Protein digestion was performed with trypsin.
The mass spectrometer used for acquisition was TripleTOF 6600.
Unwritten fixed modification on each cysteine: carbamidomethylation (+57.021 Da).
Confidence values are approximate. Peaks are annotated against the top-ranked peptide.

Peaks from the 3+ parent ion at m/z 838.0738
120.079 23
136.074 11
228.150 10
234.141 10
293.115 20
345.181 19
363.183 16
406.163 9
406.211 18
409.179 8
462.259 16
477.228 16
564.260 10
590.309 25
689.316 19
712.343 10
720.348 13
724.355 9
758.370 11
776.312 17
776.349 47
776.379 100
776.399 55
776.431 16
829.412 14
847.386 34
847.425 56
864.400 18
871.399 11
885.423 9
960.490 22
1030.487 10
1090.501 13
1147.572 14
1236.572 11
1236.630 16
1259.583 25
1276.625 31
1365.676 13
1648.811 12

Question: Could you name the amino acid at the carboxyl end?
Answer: Lysine, K.

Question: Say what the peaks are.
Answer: {"234.141": "y2 +SK", "363.183": "y3 +E", "462.259": "y4 +V", "590.309": "y5 +Q", "776.379": "y7 +GE", "847.425": "y8 +A", "960.490": "y9 +I", "1236.630": "y11 +FE", "1365.676": "y12 +E", "1648.811": "y15 +PSV", "293.115": "b2 +YE", "477.228": "b4 +LA", "564.260": "b5 +S", "864.400": "b8 +VNS", "1147.572": "b11 +PSV", "1276.625": "b12 +E", "345.181": "y3-H2O", "758.370": "y7-H2O", "829.412": "y8-H2O", "724.355": "y13-NH3++", "847.386": "b8-NH3", "1030.487": "b10-H2O", "1259.583": "b12-NH3", "406.163": "int(EFE)", "689.316": "int(PSVEFE)", "120.079": "imm(F)", "136.074": "imm(Y)"}

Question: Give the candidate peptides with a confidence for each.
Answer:
- YELASVNSPSVEFEIAGEQVESK (99%)

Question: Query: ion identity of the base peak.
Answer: m/z 776.379 = y7; the last 7 residues (GEQVESK), charge 1+.